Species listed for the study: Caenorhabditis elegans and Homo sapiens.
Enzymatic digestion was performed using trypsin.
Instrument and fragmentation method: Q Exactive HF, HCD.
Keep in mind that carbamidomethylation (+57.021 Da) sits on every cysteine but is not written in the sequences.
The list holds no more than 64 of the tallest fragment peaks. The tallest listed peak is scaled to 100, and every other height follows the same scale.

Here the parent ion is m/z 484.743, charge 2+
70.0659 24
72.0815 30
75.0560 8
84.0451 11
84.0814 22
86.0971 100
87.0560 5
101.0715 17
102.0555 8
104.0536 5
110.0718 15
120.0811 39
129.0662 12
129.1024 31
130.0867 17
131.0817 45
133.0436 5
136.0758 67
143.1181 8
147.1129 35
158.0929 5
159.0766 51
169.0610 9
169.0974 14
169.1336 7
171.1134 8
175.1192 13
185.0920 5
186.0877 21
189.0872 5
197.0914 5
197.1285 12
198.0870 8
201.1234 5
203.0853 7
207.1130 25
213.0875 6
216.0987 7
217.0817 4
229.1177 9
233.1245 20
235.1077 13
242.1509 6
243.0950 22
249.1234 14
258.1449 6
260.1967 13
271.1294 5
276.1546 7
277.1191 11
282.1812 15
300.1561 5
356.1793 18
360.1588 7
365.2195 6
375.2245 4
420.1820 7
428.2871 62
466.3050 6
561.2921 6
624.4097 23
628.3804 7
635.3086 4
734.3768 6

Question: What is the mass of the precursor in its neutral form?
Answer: The expression (m/z − 1.00728) × 2 evaluates to 967.471 Da.

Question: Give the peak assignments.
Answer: y_1 +K at 147.1129 | y_2 +E at 276.1546 | y_3 +V at 375.2245 | y_5 +EM at 635.3086 | y_6 +V at 734.3768 | b_2 +YA at 235.1077 | y_1-H2O at 129.1024 | y_1-NH3 at 130.0867 | y_2-H2O at 258.1449 | a_2 at 207.1130 | int. AVE at 300.1561 | int. VEM at 360.1588 | Imm-V at 72.0815 | Imm-E-H2O at 84.0451 | Imm-K-NH3 at 84.0814 | Imm-E at 102.0555 | Imm-M at 104.0536 | Imm-Y at 136.0758

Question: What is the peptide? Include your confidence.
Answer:
  YAVEMVEK (confidence 0.99)